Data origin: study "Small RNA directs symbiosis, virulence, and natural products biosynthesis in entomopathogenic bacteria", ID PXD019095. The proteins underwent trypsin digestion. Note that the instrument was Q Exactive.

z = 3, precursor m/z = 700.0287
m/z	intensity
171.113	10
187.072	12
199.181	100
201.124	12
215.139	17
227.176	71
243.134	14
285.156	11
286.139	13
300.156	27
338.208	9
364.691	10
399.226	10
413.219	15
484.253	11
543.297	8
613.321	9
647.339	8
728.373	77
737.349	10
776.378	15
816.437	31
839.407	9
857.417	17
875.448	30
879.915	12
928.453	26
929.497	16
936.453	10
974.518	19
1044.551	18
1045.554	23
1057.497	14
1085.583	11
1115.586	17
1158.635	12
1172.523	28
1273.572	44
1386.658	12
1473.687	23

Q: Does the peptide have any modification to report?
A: No modification to report.

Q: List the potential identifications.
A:
#1 ILIGEVSLTDEAEPFAHEK (prob. 0.99)

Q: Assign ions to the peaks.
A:
a2 199.181
y6 728.373
b2 227.176
y11 1273.572
y10 1172.523
int. IGE 300.156
y8 928.453
y13 1473.687
int. LT 215.139
y7 857.417
y3 413.219
y9 1057.497
int. GEV 286.139
int. SL 201.124
int. GE 187.072
y12 1386.658
y16²⁺ 879.915
y4 484.253
y6²⁺ 364.691
int. IG 171.113
y17²⁺ 936.453
y13²⁺ 737.349
int. IGEV 399.226
y7-H2O 839.407

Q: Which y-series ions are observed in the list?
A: y3, y4, y6, y7, y8, y9, y10, y11, y12, y13, y16 and y17.

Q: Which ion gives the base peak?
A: The peak at m/z 199.181 is the ion a2, which here means the first 2 residues (IL), charge 1+, minus CO.

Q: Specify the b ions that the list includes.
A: b2.

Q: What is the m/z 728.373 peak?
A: Assignment for m/z 728.373: y6, i.e. the last 6 residues (PFAHEK), charge 1+.